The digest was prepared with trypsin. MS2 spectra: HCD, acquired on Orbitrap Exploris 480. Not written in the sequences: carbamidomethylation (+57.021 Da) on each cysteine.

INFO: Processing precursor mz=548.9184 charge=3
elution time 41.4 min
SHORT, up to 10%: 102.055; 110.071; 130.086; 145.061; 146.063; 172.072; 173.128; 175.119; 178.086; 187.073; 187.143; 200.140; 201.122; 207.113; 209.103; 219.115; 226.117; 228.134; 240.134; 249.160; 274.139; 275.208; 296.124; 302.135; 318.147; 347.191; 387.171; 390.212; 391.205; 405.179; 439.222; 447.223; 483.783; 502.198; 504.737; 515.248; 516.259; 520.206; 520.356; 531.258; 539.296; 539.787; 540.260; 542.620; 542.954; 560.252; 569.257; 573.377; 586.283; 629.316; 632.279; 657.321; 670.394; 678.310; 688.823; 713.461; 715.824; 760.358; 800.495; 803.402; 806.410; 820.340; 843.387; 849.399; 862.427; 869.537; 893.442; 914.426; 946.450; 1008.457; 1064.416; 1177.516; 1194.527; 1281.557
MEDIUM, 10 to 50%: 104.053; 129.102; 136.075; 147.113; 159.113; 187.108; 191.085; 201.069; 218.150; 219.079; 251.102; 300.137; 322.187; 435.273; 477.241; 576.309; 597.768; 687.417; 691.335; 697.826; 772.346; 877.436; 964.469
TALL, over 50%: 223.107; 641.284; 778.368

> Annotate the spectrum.
ion	m/z
y1	147.113
y2	218.150
y3	347.191
y6	678.310
y7	806.410
y8	893.442
y8++	447.223
y9	1008.457
y9++	504.737
y10++	569.257
y11	1194.527
y11++	597.768
y12	1281.557
y12++	641.284
y13++	697.826
b2	251.102
y1-H2O	129.102
y1-NH3	130.086
y2-H2O	200.140
y2-NH3	201.122
y5-H2O	531.258
y10-H2O++	560.252
y12-H2O++	632.279
y13-H2O++	688.823
a2	223.107
immonium E	102.055
immonium M	104.053
immonium Y	136.075

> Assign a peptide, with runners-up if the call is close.
SYISGEDSKEAMEAK
Reliability: 99%
Lower-ranked matches: -
Apparently also in the isolation window: MSVSDVSSQR [z=2] - y1 175.119, b2 219.079, b3 318.147, y3 390.212, b4 405.179, y4 477.241, b5 520.206, y5 576.309, y6 691.335, y7 778.368, y8 877.436, y9 964.469